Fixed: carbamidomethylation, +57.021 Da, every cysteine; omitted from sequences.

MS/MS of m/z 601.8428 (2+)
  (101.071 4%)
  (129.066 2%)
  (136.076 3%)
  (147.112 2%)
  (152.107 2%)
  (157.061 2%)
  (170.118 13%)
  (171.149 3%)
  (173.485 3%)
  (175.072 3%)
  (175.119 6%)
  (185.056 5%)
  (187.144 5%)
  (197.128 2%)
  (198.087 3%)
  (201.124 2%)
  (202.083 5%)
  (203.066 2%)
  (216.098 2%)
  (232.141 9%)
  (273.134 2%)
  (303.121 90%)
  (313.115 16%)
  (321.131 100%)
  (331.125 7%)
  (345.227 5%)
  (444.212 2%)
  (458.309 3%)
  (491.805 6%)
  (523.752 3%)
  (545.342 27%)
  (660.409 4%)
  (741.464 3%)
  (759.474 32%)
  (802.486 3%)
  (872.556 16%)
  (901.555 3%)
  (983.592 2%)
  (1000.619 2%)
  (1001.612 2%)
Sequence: DSQIK[hydroxyisobutyryl]SIIGR, high, 90%
Molecular formula: C51H91N15O18 | Calculated mass: 1201.6667 Da | Precursor error: +3.7 ppm | Intensity explained: 37% | Bond coverage: 8 of 9 | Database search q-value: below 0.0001 | Protein: Ras/Rap GTPase-activating protein SynGAP (Syngap1, F6SEU4) | Residues: 1253-1262
Ion assignments:
101.071 imm(Q)
175.072 a(2)
175.119 y(1)
185.056 b(2)-18
203.066 b(2)
232.141 y(2)
313.115 b(3)-18
331.125 b(3)
345.227 y(3)
444.212 b(4)
458.309 y(4)
491.805 y(8)-18^2
545.342 y(5)
741.464 y(6)-18
759.474 y(6)
872.556 y(7)
983.592 y(8)-17
1000.619 y(8)

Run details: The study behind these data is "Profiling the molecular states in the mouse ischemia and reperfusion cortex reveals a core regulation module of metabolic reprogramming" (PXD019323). The sample material stems from Mus musculus. Protein digestion was performed with trypsin. Instrument used: Q Exactive Plus. Fragmentation used: HCD.